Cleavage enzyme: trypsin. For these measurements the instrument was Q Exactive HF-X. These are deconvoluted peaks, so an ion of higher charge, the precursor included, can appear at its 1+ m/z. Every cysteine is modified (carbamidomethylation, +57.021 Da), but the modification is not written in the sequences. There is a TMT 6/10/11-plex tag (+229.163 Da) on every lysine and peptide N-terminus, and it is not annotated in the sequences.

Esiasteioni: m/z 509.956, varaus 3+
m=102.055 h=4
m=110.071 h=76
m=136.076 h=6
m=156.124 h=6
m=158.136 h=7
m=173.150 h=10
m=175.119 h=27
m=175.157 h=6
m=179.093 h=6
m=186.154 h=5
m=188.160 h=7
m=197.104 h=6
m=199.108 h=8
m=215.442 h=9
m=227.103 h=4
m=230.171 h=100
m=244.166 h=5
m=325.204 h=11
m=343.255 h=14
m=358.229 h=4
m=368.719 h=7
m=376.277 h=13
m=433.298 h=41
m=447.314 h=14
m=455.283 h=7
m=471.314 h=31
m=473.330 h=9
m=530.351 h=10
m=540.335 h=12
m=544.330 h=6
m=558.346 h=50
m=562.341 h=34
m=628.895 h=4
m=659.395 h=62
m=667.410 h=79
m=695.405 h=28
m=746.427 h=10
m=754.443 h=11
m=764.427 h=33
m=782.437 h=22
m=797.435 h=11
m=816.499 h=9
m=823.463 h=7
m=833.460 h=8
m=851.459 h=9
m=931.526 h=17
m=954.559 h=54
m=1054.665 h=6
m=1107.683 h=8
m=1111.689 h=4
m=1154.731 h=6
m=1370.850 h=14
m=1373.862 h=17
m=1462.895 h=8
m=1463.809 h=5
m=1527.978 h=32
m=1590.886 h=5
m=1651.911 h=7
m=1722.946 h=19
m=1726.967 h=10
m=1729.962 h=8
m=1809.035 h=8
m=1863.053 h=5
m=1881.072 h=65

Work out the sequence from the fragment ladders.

Neutral precursor mass: 1526.846 Da, from m/z 509.956 at charge 3+.

We read the y series from the C-terminus, starting from water plus a proton (19.018):
y1 376.277: +357.259 = K(+229.16)
y2 433.298: +57.021 = G
y3 562.341: +129.043 = E
y4 659.395: +97.054 = P
y5 746.427: +87.032 = S
y6 833.460: +87.033 = S
Taking the last y ion from MH+ leaves 694.39 = a gap that this step does not resolve

b ladder, starting at 1.007 for a proton, read from the N-terminus:
b1 343.255: +342.248 = L/I with the terminal +229.16
b2 471.314: +128.059 = Q
b3 558.346: +87.032 = S
b4 695.405: +137.059 = H
b5 782.437: +87.032 = S

Matched to LQSHSSPEGK, 1526.846 Da calc. Telling L from I takes more than these masses.

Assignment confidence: 0.99
Labelled peaks: 376.277 (y1), 433.298 (y2), 562.341 (y3), 659.395 (y4), 746.427 (y5), 833.460 (y6), 343.255 (b1), 471.314 (b2), 558.346 (b3), 695.405 (b4), 782.437 (b5), 544.330 (y3-H2O), 540.335 (b3-H2O), 764.427 (b5-H2O), 851.459 (b6-H2O), 530.351 (a3), 667.410 (a4), 754.443 (a5), 199.108 (internal PE-CO), 227.103 (internal PE), 102.055 (imm. E), 110.071 (imm. H), 230.171 (tag ion)